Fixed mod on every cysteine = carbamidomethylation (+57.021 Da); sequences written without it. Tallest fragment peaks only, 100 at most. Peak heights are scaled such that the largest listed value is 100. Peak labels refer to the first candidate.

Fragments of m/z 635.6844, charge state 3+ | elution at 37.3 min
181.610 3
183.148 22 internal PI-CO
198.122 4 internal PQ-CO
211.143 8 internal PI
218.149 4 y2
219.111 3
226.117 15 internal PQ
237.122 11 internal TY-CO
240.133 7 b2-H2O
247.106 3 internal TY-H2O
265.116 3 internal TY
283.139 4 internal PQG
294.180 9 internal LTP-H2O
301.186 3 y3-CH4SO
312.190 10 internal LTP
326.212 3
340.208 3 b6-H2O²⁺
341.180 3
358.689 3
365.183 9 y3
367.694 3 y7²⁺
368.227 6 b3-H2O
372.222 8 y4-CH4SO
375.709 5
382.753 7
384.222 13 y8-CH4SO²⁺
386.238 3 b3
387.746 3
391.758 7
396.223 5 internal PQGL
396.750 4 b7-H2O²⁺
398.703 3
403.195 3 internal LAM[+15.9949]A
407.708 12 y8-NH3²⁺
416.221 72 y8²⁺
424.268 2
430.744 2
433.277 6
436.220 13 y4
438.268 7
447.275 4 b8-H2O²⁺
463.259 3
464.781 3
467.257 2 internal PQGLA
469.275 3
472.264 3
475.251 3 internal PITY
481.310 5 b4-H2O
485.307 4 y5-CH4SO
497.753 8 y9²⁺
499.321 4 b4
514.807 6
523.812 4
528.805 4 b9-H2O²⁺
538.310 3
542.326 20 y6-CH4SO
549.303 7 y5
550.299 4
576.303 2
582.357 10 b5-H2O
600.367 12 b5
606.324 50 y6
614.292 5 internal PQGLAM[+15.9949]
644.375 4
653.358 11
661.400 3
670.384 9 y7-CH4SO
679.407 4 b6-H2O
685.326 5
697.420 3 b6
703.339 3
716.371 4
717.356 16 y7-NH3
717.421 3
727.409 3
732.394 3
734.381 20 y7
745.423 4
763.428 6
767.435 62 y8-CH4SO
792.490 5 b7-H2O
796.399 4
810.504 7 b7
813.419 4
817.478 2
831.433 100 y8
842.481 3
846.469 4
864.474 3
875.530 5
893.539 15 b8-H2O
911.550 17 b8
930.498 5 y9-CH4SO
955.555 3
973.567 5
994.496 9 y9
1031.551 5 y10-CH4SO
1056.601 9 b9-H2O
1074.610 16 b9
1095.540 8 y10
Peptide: EKKLTPITYPQGLAM[+15.9949]AK, probability 99%
Formula: C86H145N21O25S
Calculated monoisotopic mass: 1904.0441 Da
Precursor error: -6.7 ppm
Intensity explained: 81%
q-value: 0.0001
Source protein: Ras-related C3 botulinum toxin substrate 1 (Rac1, P63001)
Position in protein: 131-147
Taxon: Mus musculus
Observed mass: 1904.031 Da

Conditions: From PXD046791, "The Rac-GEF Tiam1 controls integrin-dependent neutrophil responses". Organism: Mus musculus. Experimental condition: material: neutrophils; treatment: fMLP; bait GST-Rac1-G15A; extract: GST-Rac1-G15A pull-down, high-pH reversed-phase fractions. Enzymatic digestion was performed using trypsin. Instrument: Orbitrap Fusion Lumos, HCD.